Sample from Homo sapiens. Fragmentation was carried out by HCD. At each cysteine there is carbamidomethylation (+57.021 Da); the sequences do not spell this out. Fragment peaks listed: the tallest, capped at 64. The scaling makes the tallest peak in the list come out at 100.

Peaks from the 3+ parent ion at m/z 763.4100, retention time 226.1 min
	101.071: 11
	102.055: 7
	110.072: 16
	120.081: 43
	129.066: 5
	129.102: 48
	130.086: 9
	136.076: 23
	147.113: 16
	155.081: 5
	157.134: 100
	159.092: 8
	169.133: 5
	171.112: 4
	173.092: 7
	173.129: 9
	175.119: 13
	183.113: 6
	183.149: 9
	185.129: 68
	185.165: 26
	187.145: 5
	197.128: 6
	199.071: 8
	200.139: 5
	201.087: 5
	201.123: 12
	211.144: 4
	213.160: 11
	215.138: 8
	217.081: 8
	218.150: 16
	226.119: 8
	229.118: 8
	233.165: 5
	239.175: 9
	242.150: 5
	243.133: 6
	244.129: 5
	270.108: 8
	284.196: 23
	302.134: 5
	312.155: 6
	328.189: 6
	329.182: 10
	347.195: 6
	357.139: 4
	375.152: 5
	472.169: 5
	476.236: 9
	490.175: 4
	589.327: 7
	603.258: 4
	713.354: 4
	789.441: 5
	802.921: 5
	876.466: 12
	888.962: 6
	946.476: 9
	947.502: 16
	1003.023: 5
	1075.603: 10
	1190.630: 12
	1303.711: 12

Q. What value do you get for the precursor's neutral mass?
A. The expression (m/z − 1.00728) × 3 evaluates to 2287.208 Da.

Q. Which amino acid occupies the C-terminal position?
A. That is lysine (K).

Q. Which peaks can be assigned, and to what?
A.
y1 +K	147.113
y2 +A	218.150
y3 +E	347.195
y4 +E	476.236
y5 +I	589.327
y7 +SL	789.441
y8 +S	876.466
y9 +A	947.502
y10 +K	1075.603
y11 +D	1190.630
y12 +L	1303.711
y15 2+ +SDV	802.921
y17 2+ +TA	888.962
y18 2+ +D	946.476
y19 2+ +L	1003.023
b2 +AI	185.129
b3 +V	284.196
y1-H2O	129.102
y1-NH3	130.086
y2-H2O	200.139
y2-NH3	201.123
y3-H2O	329.182
a2	157.134
TA-H2O internal	155.081
TA internal	173.092
IV-CO internal	185.165
DT-H2O internal	199.071
EA internal	201.087
IV internal	213.160
IE-CO internal	215.138
DT internal	217.081
LD internal	229.118
IE internal	243.133
DK internal	244.129
SDV internal	302.134
VLD internal	328.189
DTAS internal	375.152
immonium E	102.055

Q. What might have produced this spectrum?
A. AIVLDTASDVLDKASSLIEEAK
Confidence: 99%

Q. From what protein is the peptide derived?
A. Talin-1 (TLN1, Q9Y490), residues 1149 to 1170.

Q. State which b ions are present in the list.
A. b2 and b3.